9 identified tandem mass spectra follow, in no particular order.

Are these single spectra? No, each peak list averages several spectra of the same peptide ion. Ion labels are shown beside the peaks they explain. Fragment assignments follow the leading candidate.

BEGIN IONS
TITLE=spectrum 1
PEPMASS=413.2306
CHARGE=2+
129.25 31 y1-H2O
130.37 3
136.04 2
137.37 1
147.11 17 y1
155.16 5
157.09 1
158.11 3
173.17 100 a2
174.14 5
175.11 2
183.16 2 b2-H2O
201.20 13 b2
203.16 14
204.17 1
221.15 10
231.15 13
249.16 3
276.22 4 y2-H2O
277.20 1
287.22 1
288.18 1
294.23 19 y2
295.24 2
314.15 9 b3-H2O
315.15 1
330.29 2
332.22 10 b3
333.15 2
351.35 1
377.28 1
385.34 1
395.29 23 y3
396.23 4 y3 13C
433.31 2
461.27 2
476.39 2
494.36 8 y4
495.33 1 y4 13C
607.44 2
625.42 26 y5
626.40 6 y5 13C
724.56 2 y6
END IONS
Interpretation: TVMVTFK (99%)

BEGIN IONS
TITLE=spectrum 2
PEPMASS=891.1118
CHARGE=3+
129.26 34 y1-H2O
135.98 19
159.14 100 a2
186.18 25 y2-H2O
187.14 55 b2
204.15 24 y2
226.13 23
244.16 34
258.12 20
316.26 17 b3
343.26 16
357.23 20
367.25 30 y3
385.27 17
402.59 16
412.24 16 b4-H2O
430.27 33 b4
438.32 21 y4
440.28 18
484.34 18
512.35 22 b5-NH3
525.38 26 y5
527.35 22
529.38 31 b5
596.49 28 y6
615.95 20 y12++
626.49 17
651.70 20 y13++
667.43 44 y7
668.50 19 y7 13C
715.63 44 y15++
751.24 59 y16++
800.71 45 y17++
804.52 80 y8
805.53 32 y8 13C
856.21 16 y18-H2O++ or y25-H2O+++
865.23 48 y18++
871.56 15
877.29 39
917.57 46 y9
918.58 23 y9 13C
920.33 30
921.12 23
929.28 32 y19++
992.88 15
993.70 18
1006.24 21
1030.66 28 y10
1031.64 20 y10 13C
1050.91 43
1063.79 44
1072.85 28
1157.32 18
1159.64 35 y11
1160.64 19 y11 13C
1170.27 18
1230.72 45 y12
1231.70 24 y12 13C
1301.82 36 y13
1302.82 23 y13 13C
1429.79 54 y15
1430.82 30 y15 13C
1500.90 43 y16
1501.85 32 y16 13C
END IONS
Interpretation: SVENVDK[+42.0106]Q[+0.9840]EVAGAAAELLHAASAYGK (98%)

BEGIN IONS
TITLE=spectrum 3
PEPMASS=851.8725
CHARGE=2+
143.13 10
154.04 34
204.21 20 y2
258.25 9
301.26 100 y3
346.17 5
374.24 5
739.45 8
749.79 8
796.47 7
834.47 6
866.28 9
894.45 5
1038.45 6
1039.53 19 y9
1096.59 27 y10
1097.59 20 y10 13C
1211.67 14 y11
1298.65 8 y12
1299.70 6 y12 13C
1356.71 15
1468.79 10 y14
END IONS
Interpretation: SM[+15.9949]LGSDGPSYNNYPGK (90%)

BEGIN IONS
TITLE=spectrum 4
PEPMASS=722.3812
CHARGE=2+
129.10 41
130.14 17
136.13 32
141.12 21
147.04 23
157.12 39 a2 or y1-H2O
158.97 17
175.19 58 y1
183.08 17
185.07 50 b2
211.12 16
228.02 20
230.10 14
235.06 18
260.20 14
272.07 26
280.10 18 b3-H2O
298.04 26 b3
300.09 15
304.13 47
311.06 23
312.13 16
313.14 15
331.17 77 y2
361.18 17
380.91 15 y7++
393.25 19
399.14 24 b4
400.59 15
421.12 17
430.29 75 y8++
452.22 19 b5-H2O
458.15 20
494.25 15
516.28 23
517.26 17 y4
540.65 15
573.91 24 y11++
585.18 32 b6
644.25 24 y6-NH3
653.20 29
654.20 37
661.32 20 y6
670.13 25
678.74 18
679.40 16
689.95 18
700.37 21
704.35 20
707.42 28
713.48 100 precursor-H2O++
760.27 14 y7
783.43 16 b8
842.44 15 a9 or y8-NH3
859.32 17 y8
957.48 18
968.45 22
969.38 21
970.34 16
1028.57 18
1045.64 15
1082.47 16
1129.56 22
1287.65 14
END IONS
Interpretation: SPITADVVSGADRR (99%)

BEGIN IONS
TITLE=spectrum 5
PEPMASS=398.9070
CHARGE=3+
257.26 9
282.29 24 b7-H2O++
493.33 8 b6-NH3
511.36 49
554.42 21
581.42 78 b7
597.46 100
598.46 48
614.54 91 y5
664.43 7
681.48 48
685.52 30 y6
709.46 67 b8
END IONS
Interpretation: RGPAGAAQVVLR (90%)

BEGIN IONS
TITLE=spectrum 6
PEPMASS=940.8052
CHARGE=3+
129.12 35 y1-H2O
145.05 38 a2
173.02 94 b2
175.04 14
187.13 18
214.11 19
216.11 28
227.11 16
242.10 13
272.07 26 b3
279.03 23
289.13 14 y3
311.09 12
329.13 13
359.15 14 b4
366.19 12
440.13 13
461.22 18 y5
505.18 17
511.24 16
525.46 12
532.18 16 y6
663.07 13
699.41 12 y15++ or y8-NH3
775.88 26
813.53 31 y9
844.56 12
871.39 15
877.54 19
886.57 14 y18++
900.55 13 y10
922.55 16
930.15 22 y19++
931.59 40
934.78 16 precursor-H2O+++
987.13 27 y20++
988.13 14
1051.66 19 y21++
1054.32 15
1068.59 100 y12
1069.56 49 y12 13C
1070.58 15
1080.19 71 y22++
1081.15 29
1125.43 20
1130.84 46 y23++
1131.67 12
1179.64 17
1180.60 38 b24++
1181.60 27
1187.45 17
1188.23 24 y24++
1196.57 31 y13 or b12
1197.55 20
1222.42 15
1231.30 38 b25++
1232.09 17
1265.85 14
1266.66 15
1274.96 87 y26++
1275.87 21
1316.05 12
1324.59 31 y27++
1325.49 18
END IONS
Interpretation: TAVSSN[+0.9840]TGENSFNLNSKPASPAIATAAAK (85%); or TAVSSNTGEN[+0.9840]SFNLNSKPASPAIATAAAK (10%)
The peaks do not settle the modification site.

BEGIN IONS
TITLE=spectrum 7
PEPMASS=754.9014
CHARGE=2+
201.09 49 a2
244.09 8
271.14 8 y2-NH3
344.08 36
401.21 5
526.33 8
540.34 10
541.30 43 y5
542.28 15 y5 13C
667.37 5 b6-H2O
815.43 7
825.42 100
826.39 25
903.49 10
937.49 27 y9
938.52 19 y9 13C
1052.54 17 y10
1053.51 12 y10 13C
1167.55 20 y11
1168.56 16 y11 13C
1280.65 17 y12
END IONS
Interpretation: VELDDLPGEGPVLR (90%)

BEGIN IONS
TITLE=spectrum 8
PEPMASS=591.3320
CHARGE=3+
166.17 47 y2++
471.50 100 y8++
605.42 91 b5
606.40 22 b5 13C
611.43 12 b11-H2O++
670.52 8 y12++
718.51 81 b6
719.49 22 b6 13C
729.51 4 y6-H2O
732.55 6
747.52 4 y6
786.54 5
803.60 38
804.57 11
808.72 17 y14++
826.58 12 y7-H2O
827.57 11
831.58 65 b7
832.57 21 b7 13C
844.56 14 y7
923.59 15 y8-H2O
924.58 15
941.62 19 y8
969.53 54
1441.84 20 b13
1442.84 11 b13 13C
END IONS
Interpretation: RIYGDIIPPTLSDRR (99%)

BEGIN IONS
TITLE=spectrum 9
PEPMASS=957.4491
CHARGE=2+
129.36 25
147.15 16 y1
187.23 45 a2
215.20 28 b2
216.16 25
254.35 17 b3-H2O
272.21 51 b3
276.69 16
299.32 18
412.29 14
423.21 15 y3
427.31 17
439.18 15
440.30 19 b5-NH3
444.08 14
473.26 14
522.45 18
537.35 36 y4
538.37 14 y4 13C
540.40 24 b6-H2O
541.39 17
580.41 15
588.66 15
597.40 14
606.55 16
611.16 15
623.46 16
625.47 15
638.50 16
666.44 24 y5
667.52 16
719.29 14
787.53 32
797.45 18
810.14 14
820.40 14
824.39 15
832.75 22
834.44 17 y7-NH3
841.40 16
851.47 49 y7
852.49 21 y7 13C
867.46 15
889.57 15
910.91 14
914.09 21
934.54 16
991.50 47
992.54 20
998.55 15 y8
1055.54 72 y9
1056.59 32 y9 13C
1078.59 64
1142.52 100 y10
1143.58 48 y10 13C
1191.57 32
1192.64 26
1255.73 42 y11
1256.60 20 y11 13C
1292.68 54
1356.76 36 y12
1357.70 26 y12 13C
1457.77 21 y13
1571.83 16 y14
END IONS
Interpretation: TLGANTTLSGFGQENM[+15.9949]EK (99%)

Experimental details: The sample comes from Zea mays. Fragmentation = HCD. Fragment m/z values are accurate only to about 0.5.